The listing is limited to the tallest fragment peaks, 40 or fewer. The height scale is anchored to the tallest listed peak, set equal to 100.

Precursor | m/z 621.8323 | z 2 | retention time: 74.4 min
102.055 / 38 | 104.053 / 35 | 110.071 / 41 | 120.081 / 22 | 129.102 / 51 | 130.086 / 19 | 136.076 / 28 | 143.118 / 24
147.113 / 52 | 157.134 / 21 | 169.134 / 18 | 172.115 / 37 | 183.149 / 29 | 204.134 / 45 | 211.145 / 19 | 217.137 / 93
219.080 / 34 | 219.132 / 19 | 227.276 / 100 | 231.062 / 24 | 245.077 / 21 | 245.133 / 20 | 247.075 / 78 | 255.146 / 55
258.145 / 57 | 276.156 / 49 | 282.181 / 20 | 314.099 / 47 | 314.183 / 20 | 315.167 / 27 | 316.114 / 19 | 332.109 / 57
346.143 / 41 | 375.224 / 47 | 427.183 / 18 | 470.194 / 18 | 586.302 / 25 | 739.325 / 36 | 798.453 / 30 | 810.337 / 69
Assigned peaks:
ion	m/z
imm M	104.053
imm H	110.071
b2+	231.062
y2+	255.146
b3-H2O+	314.099
b3+	332.109
b4-H2O+	427.183
y5+	586.302
y7+	798.453
Candidate: DDTILVSIMHV
How sure: highly likely, 90%
PTMs: none; Elemental formula: C54H91N13O18S; Monoisotopic mass: 1241.6326 Da; Mass error: +14.0 ppm; Intensity explained: 22%; Bond coverage: 5 of 10; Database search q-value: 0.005; Residues the ladder does not order: L5-V6, S7-M9, H10-V11

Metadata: Peptides were generated by digestion with trypsin. Acquired with HCD fragmentation.